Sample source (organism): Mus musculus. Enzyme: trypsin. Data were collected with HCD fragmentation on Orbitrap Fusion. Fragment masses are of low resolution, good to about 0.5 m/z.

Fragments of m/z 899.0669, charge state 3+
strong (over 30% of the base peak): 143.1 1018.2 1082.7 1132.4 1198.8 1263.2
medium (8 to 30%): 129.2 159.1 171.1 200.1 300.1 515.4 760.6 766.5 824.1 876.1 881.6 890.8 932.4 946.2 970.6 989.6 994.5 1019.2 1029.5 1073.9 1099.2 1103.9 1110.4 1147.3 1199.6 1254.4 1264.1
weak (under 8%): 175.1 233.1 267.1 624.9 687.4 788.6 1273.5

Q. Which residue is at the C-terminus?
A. R (arginine).

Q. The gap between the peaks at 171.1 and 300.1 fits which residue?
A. The separation is 129.0, consistent with glutamate (E) at residue mass 129.0.

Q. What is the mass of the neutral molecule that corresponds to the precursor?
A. Multiplying (m/z − 1.00728) by 3 gives a neutral mass of 2694.179 Da.

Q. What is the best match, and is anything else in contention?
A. AVECEEGSEDDESLREMVELAAQR
Estimated confidence: high

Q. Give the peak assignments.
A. y18++ (1018.2), y21++ (1198.8), y22++ (1263.2), y19++ (1082.7), a2+ (143.1), b2+ (171.1), y22-H2O++ or y22-NH3++ (1254.4), y20++ (1147.3), y9-NH3+ (1029.5), y17++ (989.6), y15++ (881.6), y16++ (946.2), y14++ (824.1), b3+ (300.1), y13++ (766.5), y1+ (175.1), y6+ (687.4)